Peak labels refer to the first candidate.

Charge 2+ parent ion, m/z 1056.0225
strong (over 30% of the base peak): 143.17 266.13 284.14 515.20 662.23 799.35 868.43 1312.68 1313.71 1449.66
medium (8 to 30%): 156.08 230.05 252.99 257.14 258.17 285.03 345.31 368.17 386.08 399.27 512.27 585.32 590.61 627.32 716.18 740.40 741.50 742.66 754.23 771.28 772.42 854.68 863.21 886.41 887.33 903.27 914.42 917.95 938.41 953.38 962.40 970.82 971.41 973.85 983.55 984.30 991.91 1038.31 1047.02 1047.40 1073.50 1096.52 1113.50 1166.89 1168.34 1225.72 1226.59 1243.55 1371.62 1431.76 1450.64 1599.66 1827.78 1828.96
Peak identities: y2 (284.14), y3 (399.27), y4 (512.27), y5 (627.32), y6 (740.40), y7 (868.43), y8 (983.55), y10 (1225.72), y11 (1312.68), y12 (1449.66), b2 (258.17), b3 (386.08), b4 (515.20), b5 (662.23), b6 (799.35), b7 (886.41), b10 (1243.55), b11 (1371.62), b13 (1599.66), b15 (1827.78), b15 2+ (914.42), y2-H2O (266.13), y12-H2O (1431.76), b3-H2O (368.17), a1 (143.17), a2 (230.05), a6 (771.28), a8 or y16 2+ (971.41), precursor-H2O 2+ (1047.02), y11 isotope (1313.71), y12 isotope (1450.64), b15 isotope (1828.96)
Likeliest peptide: [+57.0215]-LSQEFHSLEDKLDLDHK (confidence 0.90)
Theoretical neutral mass: 2110.0331 Da | Precursor mass error: -1.3 ppm | Backbone bonds with an ion: 13 of 16 | Neutral mass: 2110.030 Da | Residues the ladder does not order: L1-S2, L8-E9, H16-K17

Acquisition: Enzymatic digestion was performed using trypsin. Fragmentation type: HCD. Low-resolution MS/MS; allow 0.5 m/z on fragment masses.